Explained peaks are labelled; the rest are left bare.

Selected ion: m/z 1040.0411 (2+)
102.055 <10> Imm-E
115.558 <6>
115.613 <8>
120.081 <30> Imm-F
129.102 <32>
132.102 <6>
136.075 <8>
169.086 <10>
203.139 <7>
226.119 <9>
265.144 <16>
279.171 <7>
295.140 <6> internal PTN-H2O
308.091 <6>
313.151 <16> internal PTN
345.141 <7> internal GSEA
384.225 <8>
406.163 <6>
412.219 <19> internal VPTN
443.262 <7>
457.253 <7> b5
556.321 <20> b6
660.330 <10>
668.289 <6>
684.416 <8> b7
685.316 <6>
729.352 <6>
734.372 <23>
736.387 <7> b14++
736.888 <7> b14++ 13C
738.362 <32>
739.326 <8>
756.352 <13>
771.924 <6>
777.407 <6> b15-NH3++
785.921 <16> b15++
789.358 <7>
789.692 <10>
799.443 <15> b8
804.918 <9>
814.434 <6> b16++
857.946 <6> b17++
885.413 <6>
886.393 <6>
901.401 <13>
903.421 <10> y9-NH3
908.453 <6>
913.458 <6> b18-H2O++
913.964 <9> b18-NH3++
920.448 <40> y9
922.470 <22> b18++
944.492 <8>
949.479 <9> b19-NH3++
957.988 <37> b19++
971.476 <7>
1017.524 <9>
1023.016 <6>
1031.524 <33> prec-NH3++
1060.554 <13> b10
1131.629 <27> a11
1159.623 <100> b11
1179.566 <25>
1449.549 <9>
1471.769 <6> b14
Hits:
#1 RSGGVVKDNFVPTNVGSEAF-(amid) [very high]
Mods: amidation on the C-terminus | Mass error: +6.3 ppm | Protein match: Calcitonin gene-related peptide 1 (Calca, Q99JA0) | Residues: 100-119 | Order not shown by the fragments: R1-V5, N9-F10, P12-N14

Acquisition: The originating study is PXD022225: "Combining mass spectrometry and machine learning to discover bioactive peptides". The biological material was derived from Mus musculus. Sample details: material: brain; strain: C57BL/KS; genotype: Lepr db/+; health: lean control; time: age 15 weeks. Digestion: none; peptides measured without protease treatment. The fragmentation method was HCD.